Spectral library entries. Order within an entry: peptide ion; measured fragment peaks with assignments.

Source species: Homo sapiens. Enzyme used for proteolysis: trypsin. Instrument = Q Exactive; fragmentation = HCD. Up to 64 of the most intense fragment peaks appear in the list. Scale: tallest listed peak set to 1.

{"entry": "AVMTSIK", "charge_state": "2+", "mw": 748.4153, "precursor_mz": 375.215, "mass": [100.08, 104.05, 110.07, 114.61, 120.08, 129.10, 130.09, 133.04, 136.08, 141.10, 143.12, 147.11, 155.12, 158.09, 160.08, 166.09, 171.11, 173.13, 175.12, 181.06, 187.09, 189.09, 201.12, 203.12, 205.10, 208.00, 214.10, 215.08, 231.11, 232.11, 233.10, 242.19, 255.14, 257.13, 260.20, 270.67, 272.17, 284.11, 284.16, 302.12, 303.88, 318.71, 319.20, 320.13, 329.22, 347.23, 353.23, 361.74, 387.20, 397.19, 405.22, 415.20, 430.26, 433.21, 448.28, 458.26, 489.22, 502.30, 543.30, 561.31, 565.77, 579.32, 588.29, 678.38], "intensity": [0.01, 0.08, 0.01, 0.01, 0.01, 0.11, 0.06, 0.03, 0.02, 0.01, 1.00, 0.16, 0.02, 0.01, 0.02, 0.02, 0.21, 0.05, 0.06, 0.02, 0.02, 0.01, 0.02, 0.03, 0.03, 0.01, 0.01, 0.06, 0.02, 0.10, 0.07, 0.02, 0.03, 0.01, 0.10, 0.02, 0.02, 0.05, 0.02, 0.24, 0.01, 0.02, 0.01, 0.08, 0.02, 0.17, 0.02, 0.11, 0.05, 0.01, 0.06, 0.07, 0.01, 0.02, 0.23, 0.02, 0.15, 0.02, 0.02, 0.10, 0.01, 0.79, 0.02, 0.07], "assignment": ["", "immonium M", "", "", "", "y1-H2O", "y1-NH3", "", "", "", "a2", "y1", "", "", "", "", "b2", "int SI-CO", "", "", "", "int TS", "int SI", "int VM-CO", "int MT-CO", "", "", "int MT-H2O", "int VM", "", "int MT", "y2-H2O", "", "", "y2", "", "", "", "", "int MTS-H2O", "", "", "", "int MTS", "y3-H2O", "y3", "", "", "", "", "", "", "y4-H2O", "int MTSI", "y4", "", "", "", "", "y5-H2O", "", "y5", "", "y6"]}
Certainty: secure

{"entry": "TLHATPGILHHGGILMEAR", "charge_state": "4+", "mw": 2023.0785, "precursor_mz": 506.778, "mass": [104.05, 110.07, 158.09, 169.13, 175.12, 181.11, 187.14, 195.09, 209.10, 217.14, 229.13, 246.16, 248.11, 251.15, 252.11, 253.62, 261.09, 275.12, 310.15, 334.19, 337.20, 352.20, 357.19, 365.19, 375.20, 388.55, 423.23, 459.93, 474.26, 492.26, 502.25, 524.28, 530.77, 539.78, 560.79, 582.32, 589.82, 596.32, 615.33, 617.33, 619.32, 637.84, 646.85, 678.36, 680.89, 689.39, 702.38, 703.39, 750.91, 769.41, 789.43, 791.44, 827.45, 846.45, 854.50, 870.46, 882.49, 941.49, 955.54, 983.51, 995.58, 1026.59, 1041.58, 1054.57], "intensity": [0.23, 0.92, 0.11, 0.12, 0.32, 0.08, 0.35, 0.07, 0.30, 0.15, 0.13, 0.96, 0.09, 0.16, 0.11, 0.09, 0.07, 0.13, 0.17, 0.09, 0.09, 0.53, 0.11, 0.07, 1.00, 0.12, 0.33, 0.16, 0.08, 0.22, 0.10, 0.46, 0.08, 0.32, 0.17, 0.27, 0.08, 0.19, 0.09, 0.09, 0.60, 0.10, 0.52, 0.22, 0.07, 0.23, 0.09, 0.32, 0.07, 0.18, 0.09, 0.11, 0.08, 0.38, 0.17, 0.07, 0.18, 0.13, 0.07, 0.31, 0.08, 0.08, 0.11, 0.08], "assignment": ["immonium M", "immonium H", "y1-NH3", "", "y1", "int HA-CO", "a2", "int HG", "int HA", "", "y2-NH3", "y2", "", "int LH", "int HGG", "y4++", "int ME", "int HH", "int HAT", "b3-H2O", "", "b3", "y3-H2O", "int HGGI", "y3", "", "b4", "", "", "y9++", "", "b5", "", "", "y10++", "", "b11++", "", "", "y11++", "y5", "b13-H2O++", "b13++", "b7", "", "", "y13++", "b14++", "y14++", "", "y7", "b8", "", "y8", "", "", "", "", "", "y9", "", "", "b10", ""]}
Certainty: secure

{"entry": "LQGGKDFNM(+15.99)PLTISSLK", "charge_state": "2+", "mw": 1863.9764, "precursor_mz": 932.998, "mass": [100.16, 103.72, 129.10, 130.09, 131.12, 147.11, 204.09, 225.12, 242.15, 243.14, 260.20, 294.18, 299.17, 303.89, 312.19, 347.23, 356.19, 358.17, 434.26, 484.29, 547.34, 581.30, 599.31, 648.39, 650.82, 702.32, 718.39, 746.38, 755.90, 766.32, 780.42, 780.93, 784.41, 812.42, 835.94, 844.95, 858.53, 860.43, 867.94, 876.96, 883.48, 891.99, 892.48, 900.99, 901.50, 915.48, 923.99, 924.49, 941.56, 943.46, 1005.56, 1007.46, 1055.61, 1119.60, 1190.58, 1202.68, 1217.60, 1266.68, 1317.70, 1381.71, 1431.73, 1542.82, 1559.84, 1623.84], "intensity": [0.04, 0.04, 0.31, 0.06, 0.19, 0.13, 0.04, 0.09, 0.21, 0.07, 0.09, 0.05, 0.06, 0.05, 0.04, 0.17, 0.04, 0.05, 0.40, 0.08, 0.15, 0.06, 0.09, 0.20, 0.06, 0.05, 0.04, 0.10, 0.04, 0.06, 0.14, 0.17, 0.04, 0.20, 0.09, 0.06, 0.47, 0.09, 0.09, 0.05, 0.08, 0.05, 0.10, 0.78, 1.00, 0.08, 0.07, 0.12, 0.09, 0.08, 0.06, 0.12, 0.12, 0.09, 0.04, 0.11, 0.05, 0.08, 0.17, 0.13, 0.04, 0.04, 0.12, 0.11], "assignment": ["", "", "y1-H2O", "y1-NH3", "", "y1", "", "b2-NH3", "b2", "int GGK", "y2", "int PLT-H2O", "b3", "", "int PLT", "y3", "b4", "int GGKD", "y4", "b5", "y5", "b6-H2O", "b6", "y6", "b12-H2O++", "", "a7", "b7", "", "", "y15-CH4SO++", "y15-CH4SO++ M+1", "", "y15++", "", "", "y8", "b8", "y16-NH3++", "", "", "", "", "parent-CH4SO++", "parent-CH4SO++ M+1", "", "parent-H2O++", "parent-NH3++", "y9-CH4SO", "b9-CH4SO", "y9", "b9", "y10-CH4SO", "y10", "", "y11-CH4SO", "b11", "y11", "y12-CH4SO", "y12", "b13", "", "y15-CH4SO", "y15"]}
Certainty: secure

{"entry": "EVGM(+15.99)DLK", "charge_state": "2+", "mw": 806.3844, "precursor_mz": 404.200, "mass": [102.06, 110.07, 120.08, 127.09, 129.10, 130.09, 136.08, 138.09, 147.11, 155.08, 155.12, 156.10, 157.10, 175.12, 177.10, 183.11, 185.16, 199.07, 201.12, 205.06, 208.02, 211.11, 217.08, 226.15, 229.63, 245.08, 254.15, 256.09, 258.14, 260.20, 276.10, 290.14, 303.87, 317.69, 320.09, 323.17, 337.19, 339.68, 340.69, 355.20, 363.19, 375.22, 386.20, 395.73, 415.17, 418.76, 450.27, 466.19, 483.29, 515.28, 522.26, 525.30, 530.19, 531.31, 539.34, 555.32, 561.31, 579.28, 595.31, 652.43, 678.35, 680.37, 711.41, 739.45], "intensity": [0.09, 0.21, 0.13, 0.12, 0.40, 0.22, 0.08, 0.05, 0.33, 0.17, 0.06, 0.02, 0.02, 0.17, 0.02, 1.00, 0.08, 0.03, 0.36, 0.07, 0.06, 0.12, 0.12, 0.06, 0.02, 0.05, 0.08, 0.05, 0.17, 0.30, 0.05, 0.03, 0.03, 0.02, 0.18, 0.05, 0.04, 0.03, 0.07, 0.07, 0.11, 0.16, 0.08, 0.09, 0.02, 0.05, 0.02, 0.05, 0.03, 0.39, 0.03, 0.11, 0.03, 0.07, 0.08, 0.06, 0.02, 0.72, 0.05, 0.02, 0.03, 0.02, 0.06, 0.03], "assignment": ["a1", "", "", "", "y1-H2O", "y1-NH3", "", "", "y1", "", "", "", "", "", "", "", "", "", "a2", "", "", "b2-H2O", "", "", "", "", "", "", "a3", "y2", "", "y5++", "", "", "int GM(+15.99)D", "", "", "y6++", "", "", "", "y3", "", "", "b4-H2O", "", "", "", "", "y5-CH4SO", "y4", "", "b5-H2O", "", "", "", "", "y5", "", "", "y6", "", "", ""]}
Certainty: secure

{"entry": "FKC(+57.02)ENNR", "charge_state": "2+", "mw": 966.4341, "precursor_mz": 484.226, "mass": [110.07, 120.08, 129.10, 129.10, 140.23, 147.11, 158.09, 175.12, 208.43, 231.15, 259.14, 276.17, 303.88, 317.13, 385.19, 402.18, 403.20, 410.69, 436.20, 458.60, 532.25, 571.15, 601.26, 674.26, 675.25, 692.28, 820.37, 841.44], "intensity": [0.01, 0.15, 0.02, 0.87, 0.01, 0.02, 0.01, 0.04, 0.03, 0.03, 0.03, 0.08, 0.03, 0.02, 0.01, 0.05, 0.06, 0.17, 0.02, 0.01, 0.14, 0.01, 0.01, 0.01, 0.06, 1.00, 0.05, 0.01], "assignment": ["", "immonium F", "", "", "", "", "y1-NH3", "y1", "", "", "b2-NH3", "b2", "", "", "y3-H2O", "y6-NH3++", "y3", "y6++", "b3", "", "y4", "", "", "y5-H2O", "y5-NH3", "y5", "y6", ""]}
Certainty: secure